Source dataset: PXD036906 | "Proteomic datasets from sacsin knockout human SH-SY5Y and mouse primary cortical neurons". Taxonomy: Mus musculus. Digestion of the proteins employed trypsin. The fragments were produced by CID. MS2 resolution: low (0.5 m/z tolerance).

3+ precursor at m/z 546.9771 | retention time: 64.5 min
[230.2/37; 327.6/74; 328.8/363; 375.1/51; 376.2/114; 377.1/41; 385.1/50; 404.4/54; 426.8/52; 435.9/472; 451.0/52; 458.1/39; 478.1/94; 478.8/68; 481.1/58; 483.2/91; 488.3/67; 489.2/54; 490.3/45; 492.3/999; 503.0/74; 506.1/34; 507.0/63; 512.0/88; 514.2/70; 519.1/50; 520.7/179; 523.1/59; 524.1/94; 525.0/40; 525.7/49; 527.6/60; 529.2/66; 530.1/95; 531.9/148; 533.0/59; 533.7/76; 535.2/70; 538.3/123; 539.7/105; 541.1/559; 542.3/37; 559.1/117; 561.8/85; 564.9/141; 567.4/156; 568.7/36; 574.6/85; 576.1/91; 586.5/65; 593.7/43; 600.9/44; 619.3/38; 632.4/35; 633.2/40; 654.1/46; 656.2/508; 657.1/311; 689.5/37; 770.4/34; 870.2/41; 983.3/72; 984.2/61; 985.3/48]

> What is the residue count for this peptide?
Residues: 12.

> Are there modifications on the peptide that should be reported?
Affirmative: a TMT 6/10/11-plex tag on the N-terminus.

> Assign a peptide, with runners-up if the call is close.
(tmt)-HTWSELPALLSR
Probability correct: 99%

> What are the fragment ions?
y6^2+ at 328.8; y7-H2O^2+ at 376.2; b5^2+ at 435.9; b6-H2O^2+ at 483.2; y4 at 488.3; b6^2+ at 492.3; b7-H2O^2+ at 531.9; y5 at 559.1; b8-H2O^2+ at 567.4; b8^2+ at 576.1; y10^2+ at 586.5; y6 at 656.2; b10^2+ at 689.5

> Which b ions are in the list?
b5, b6, b8 and b10.

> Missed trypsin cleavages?
Count: 0.

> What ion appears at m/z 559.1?
m/z 559.1 corresponds to y5, i.e. the last 5 residues (ALLSR), charge 1+.